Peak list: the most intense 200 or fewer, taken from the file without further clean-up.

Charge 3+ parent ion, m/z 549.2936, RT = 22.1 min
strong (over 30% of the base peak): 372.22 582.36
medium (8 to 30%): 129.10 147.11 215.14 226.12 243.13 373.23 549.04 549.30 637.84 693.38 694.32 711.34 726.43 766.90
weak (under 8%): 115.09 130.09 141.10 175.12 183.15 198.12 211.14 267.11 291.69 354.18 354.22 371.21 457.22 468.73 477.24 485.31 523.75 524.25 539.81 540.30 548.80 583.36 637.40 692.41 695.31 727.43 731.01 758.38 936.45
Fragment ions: 147.11 [y1]; 372.22 [y3]; 485.31 [y4]; 582.36 [y5]; 291.69 [y5 2+]; 637.84 [y10 2+]; 766.90 [y12 2+]; 243.13 [b2]; 694.32 [b6]; 936.45 [b7]; 468.73 [b7 2+]; 129.10 [y1-H2O]; 130.09 [y1-NH3]; 354.22 [y3-H2O]; 693.38 [y6-NH3]; 758.38 [y12-NH3 2+]; 523.75 [b8-H2O 2+]; 524.25 [b8-NH3 2+]; 215.14 [a2]; 183.15 [internal-PL-CO]; 198.12 [internal-QP-CO]; 211.14 [internal-PL]; 226.12 [internal-QP]; 267.11 [internal-EH]; 371.21 [internal-K[GG]Q]; 373.23 [y3 isotope]; 583.36 [y5 isotope]
Candidate: IEEHNAK[GG]QPLPQK (confidence 99%)
PTMs: a diglycine remnant of ubiquitin on K7; Elemental formula: C71H116N22O23; Monoisotopic mass: 1644.8584 Da; Intensity explained: 72%; Backbone bonds with an ion: 9 of 12; Precursor neutral mass: 1644.859 Da; Order not shown by the fragments: H4-A6, P11-Q12

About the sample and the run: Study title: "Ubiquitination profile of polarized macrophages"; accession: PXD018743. The sample analysed here came from Mus musculus. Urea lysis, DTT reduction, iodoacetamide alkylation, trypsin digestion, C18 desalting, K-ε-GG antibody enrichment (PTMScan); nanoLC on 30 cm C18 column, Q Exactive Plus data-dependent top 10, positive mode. Sample details: material: macrophages; treatment: vehicle (PBS); extract: K-ε-GG ubiquitin remnant peptide enrichment. Digest: trypsin. The fragments were produced by HCD.